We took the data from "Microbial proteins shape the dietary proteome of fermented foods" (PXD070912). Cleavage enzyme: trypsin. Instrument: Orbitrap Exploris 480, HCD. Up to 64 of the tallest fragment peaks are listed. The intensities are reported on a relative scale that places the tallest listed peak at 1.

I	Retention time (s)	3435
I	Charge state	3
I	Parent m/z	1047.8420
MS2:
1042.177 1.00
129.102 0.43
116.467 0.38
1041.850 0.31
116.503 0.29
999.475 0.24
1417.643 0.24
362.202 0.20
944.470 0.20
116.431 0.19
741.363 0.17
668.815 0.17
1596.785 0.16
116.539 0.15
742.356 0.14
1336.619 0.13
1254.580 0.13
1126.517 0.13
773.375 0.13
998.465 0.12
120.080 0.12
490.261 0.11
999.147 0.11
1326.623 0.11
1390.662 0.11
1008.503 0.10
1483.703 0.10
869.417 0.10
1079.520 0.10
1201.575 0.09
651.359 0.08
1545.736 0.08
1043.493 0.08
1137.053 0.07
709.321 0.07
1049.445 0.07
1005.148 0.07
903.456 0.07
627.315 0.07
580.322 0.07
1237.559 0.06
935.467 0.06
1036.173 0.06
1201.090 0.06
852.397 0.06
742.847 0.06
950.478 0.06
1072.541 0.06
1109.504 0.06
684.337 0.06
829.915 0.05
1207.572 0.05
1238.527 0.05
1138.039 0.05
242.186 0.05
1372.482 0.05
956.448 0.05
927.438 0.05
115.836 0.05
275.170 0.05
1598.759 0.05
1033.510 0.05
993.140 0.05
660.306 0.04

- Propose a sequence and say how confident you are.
  RFYLAGNQEQEFLKYQQEQGGHQSQK, probability 0.99

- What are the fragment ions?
  120.080 [immonium F]; 129.102 [y1-H2O]; 242.186 [int(LK)]; 275.170 [y2]; 362.202 [y3]; 490.261 [y4]; 580.322 [b4]; 627.315 [y5]; 651.359 [b5]; 660.306 [b11-NH3^2+]; 668.815 [b11^2+]; 684.337 [y6]; 709.321 [y12^2+]; 741.363 [y7]; 742.356 [b12^2+]; 773.375 [y13^2+]; 829.915 [y14^2+]; 852.397 [y8-NH3]; 869.417 [y8]; 903.456 [y15^2+]; 935.467 [b15-H2O^2+]; 944.470 [b15^2+]; 950.478 [b8]; 998.465 [y9]; 1008.503 [b16^2+]; 1041.850 [precursor-H2O^3+]; 1042.177 [precursor-NH3^3+]; 1072.541 [b17^2+]; 1079.520 [b9]; 1109.504 [y10-NH3]; 1126.517 [y10]; 1137.053 [b18^2+]; 1201.090 [b19^2+]; 1207.572 [b10]; 1237.559 [y11-NH3]; 1254.580 [y11]; 1326.623 [b22^2+]; 1336.619 [b11]; 1390.662 [b23^2+]; 1417.643 [y12]; 1483.703 [b12]; 1545.736 [y13]; 1596.785 [b13]

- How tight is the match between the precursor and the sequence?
  Computed m/z 1047.8427, giving -0.7 ppm error.

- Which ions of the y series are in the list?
  y2, y3, y4, y5, y6, y7, y8, y9, y10, y11, y12, y13, y14 and y15.

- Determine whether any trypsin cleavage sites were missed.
  Yes; the enzyme missed 2, after R1 and K14.

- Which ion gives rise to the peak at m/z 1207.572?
  For m/z 1207.572, the assignment is b10: the first 10 residues (RFYLAGNQEQ), charge 1+.